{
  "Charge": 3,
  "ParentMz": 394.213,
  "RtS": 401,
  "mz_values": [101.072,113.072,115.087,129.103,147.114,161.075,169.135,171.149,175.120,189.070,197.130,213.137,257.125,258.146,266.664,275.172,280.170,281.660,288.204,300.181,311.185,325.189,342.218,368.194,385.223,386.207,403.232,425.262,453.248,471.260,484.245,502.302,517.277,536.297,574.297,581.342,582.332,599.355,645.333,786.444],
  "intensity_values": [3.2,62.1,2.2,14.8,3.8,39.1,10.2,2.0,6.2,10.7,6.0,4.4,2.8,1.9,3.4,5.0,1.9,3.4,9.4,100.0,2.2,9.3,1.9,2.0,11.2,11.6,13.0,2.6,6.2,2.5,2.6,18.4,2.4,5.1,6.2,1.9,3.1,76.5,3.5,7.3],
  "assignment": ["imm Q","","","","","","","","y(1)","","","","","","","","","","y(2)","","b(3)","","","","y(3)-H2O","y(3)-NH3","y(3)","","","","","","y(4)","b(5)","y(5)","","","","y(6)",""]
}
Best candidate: GPRPQAGNDLR, probability 90%
Mods: none; Elemental formula: C48H81N19O16; Explained intensity: 15%; Backbone bonds with an ion: 7 of 10; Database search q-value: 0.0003; Precursor neutral mass: 1179.617 Da; Order not fixed by the main ion series: G1-R3, P4-Q5

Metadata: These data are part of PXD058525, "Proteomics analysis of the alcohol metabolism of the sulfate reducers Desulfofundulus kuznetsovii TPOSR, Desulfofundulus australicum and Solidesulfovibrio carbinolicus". Peptides were generated by digestion with trypsin. Tandem mass spectra were obtained on Orbitrap Exploris 480 by means of HCD fragmentation.